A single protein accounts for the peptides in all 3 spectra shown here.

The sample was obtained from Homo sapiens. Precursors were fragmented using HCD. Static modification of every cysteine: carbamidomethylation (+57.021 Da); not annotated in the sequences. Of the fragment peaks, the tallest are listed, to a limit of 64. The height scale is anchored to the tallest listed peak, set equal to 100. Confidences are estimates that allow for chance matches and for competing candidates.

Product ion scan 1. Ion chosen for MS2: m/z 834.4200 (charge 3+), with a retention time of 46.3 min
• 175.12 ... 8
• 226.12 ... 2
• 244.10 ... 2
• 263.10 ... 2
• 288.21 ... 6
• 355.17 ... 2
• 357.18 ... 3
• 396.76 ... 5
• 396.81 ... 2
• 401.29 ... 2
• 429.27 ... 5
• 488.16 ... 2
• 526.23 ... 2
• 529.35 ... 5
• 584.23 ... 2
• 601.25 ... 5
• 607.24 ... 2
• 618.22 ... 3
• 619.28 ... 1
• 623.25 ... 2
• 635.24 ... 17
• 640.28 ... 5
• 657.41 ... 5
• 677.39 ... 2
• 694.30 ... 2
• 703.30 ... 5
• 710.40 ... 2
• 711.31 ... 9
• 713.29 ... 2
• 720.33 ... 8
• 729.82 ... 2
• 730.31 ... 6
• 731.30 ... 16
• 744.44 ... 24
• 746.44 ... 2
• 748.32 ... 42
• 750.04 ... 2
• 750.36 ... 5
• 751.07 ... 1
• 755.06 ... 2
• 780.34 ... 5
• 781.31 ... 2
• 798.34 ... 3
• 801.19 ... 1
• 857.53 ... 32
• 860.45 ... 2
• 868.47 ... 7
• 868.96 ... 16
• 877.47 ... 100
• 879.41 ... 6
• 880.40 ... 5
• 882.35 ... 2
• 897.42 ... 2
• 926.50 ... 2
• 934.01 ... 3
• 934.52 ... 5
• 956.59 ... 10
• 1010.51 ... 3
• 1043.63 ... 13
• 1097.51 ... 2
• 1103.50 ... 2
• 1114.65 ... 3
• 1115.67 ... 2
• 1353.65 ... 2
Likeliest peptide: FDENEIPQENGNASVISQQIIR, probability 0.99
Explained peaks:
ion	m/z
y1	175.12
internal-PQ	226.12
internal-EN	244.10
b2	263.10
y2	288.21
internal-PQE	355.17
internal-NEI	357.18
y3	401.29
y7++	429.27
internal-DENE	488.16
internal-PQENG	526.23
y4	529.35
a5	607.24
b5-NH3	618.22
b5	635.24
internal-PQENGN	640.28
y5	657.41
a6	720.33
b6-H2O	730.31
b6-NH3	731.30
y6	744.44
b6	748.32
y7	857.53
y16-H2O++	868.47
y16-NH3++	868.96
y16++	877.47
y17++	934.01
y17++ isotope	934.52
y8	956.59
y9	1043.63

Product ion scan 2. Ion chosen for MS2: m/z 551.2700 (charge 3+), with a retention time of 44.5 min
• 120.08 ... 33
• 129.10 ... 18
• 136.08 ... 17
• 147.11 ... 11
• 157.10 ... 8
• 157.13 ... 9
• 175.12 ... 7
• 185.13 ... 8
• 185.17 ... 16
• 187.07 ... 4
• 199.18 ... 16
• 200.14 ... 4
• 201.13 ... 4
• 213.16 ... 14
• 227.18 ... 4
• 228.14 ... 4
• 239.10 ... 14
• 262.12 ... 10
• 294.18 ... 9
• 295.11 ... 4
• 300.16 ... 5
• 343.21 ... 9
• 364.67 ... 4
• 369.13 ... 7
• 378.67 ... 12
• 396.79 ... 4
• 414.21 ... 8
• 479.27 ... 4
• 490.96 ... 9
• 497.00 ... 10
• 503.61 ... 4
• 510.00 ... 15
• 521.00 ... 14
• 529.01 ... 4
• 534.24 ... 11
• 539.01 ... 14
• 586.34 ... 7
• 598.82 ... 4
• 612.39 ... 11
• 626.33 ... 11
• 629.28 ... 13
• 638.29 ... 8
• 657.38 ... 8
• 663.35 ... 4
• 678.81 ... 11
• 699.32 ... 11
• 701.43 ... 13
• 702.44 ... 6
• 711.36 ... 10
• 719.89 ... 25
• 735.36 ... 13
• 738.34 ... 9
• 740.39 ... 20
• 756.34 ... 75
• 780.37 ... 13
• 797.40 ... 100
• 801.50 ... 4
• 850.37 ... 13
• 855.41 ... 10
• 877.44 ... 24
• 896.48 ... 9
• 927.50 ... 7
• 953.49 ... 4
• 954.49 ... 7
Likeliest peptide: PHESTFGVGNFNAFK, probability 0.99
Explained peaks:
ion	m/z
imm F	120.08
y1-H2O	129.10
y1	147.11
internal-GV	157.10
internal-NF	262.12
y2	294.18
b7++	378.67
y4	479.27
b5-H2O	534.24
y5	626.33
b6	699.32
b7-H2O	738.34
y6	740.39
b7	756.34
y7-NH3	780.37
y7	797.40
b8	855.41
y8	896.48
y9	953.49

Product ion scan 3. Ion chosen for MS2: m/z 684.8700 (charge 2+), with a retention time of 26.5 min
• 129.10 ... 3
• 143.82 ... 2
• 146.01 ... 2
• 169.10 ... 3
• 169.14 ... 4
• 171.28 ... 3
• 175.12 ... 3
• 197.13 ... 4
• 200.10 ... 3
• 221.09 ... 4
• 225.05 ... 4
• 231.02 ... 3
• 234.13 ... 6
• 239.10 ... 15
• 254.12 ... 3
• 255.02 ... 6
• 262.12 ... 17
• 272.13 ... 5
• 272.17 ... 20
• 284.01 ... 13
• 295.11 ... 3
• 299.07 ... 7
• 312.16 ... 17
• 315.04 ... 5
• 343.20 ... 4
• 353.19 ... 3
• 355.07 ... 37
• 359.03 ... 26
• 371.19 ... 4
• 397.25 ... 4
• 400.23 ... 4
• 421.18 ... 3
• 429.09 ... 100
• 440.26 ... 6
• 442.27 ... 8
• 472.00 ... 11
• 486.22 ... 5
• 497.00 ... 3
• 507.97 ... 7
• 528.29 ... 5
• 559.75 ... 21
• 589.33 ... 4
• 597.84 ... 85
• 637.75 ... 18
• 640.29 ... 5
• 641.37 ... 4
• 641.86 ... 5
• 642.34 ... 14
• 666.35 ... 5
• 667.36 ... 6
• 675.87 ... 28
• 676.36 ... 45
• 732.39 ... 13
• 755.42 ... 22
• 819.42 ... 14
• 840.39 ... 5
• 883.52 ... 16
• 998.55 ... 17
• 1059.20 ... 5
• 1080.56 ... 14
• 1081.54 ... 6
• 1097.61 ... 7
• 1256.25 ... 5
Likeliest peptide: SSPVDKLNQQPR, probability 0.99
Explained peaks:
ion	m/z
y1	175.12
b3-H2O	254.12
b3	272.13
y2	272.17
internal-PVD	312.16
a4	343.20
b4-H2O	353.19
b4	371.19
y3	400.23
internal-PVDK	440.26
y7++	442.27
b5	486.22
y4	528.29
y10-NH3++	589.33
y10++	597.84
y5	642.34
parent-H2O++	675.87
parent-NH3++	676.36
y6	755.42
y7	883.52
y8	998.55
b10-NH3	1080.56
y9	1097.61

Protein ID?
Vasculin (GPBP1, Q86WP2).

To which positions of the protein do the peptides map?
PHESTFGVGNFNAFK (239-253), SSPVDKLNQQPR (275-286), FDENEIPQENGNASVISQQIIR (347-368).

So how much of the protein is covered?
The protein has 473 residues and they cover 49 of them (10%).